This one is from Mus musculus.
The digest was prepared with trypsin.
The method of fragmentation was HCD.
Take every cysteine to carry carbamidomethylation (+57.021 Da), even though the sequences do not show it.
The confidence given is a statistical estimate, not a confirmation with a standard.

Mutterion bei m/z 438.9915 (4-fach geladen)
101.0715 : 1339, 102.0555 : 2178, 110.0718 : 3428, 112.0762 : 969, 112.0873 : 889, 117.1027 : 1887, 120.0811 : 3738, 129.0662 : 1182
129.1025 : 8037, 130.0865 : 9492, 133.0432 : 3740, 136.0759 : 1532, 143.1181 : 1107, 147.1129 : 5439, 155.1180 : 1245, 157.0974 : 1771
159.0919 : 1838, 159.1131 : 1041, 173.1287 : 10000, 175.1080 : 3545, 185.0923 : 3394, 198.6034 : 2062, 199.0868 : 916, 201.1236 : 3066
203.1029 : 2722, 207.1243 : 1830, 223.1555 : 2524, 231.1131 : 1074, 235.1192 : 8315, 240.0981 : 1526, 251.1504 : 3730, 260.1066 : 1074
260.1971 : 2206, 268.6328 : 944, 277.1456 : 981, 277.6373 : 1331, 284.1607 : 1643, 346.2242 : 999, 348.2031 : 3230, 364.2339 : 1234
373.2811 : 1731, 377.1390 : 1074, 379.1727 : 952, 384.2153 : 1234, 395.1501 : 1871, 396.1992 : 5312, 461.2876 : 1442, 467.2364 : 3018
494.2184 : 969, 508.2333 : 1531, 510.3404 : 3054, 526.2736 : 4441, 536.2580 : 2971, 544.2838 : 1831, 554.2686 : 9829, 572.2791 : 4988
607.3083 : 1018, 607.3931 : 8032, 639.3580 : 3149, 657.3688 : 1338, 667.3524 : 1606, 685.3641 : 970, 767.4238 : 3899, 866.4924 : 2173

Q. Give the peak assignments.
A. 101.0715 Imm-Q | 102.0555 a1+ | 110.0718 Imm-H | 112.0873 Imm-R-NH3 | 129.1025 y1-H2O+ | 130.0865 y1-NH3+ | 133.0432 Imm-C(cam) | 147.1129 y1+ | 173.1287 internal SI-CO | 175.1080 internal TT-CO | 185.0923 internal TT-H2O | 198.6034 b3-H2O++ | 201.1236 internal SI | 203.1029 internal TT | 207.1243 internal PH-CO | 223.1555 internal HI-CO | 235.1192 internal PH | 240.0981 b2-H2O+ | 251.1504 internal HI | 260.1066 internal VC | 260.1971 y2+ | 277.6373 b5-H2O++ | 348.2031 internal PHI | 364.2339 internal HII | 373.2811 y3+ | 384.2153 y6++ | 395.1501 internal CPH | 396.1992 b3-H2O+ | 461.2876 internal PHII | 467.2364 b4-H2O+ | 494.2184 internal VCPH | 508.2333 internal CPHI | 510.3404 y4+ | 544.2838 a5+ | 554.2686 b5-H2O+ | 572.2791 b5+ | 607.3931 y5+ | 657.3688 a6+ | 667.3524 b6-H2O+ | 685.3641 b6+ | 767.4238 y6+ | 866.4924 y7+

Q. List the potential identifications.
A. EQRASITTVCPHIIK
Estimated probability: 0.99
Runners-up: none close

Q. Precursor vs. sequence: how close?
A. The calculated m/z comes out at 438.9911, for an error of +0.9 ppm.

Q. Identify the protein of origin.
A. E3 ubiquitin-protein ligase DTX3L (Dtx3l, Q3UIR3), residues 162 to 176.

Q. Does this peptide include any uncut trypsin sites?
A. n = 1; after R3.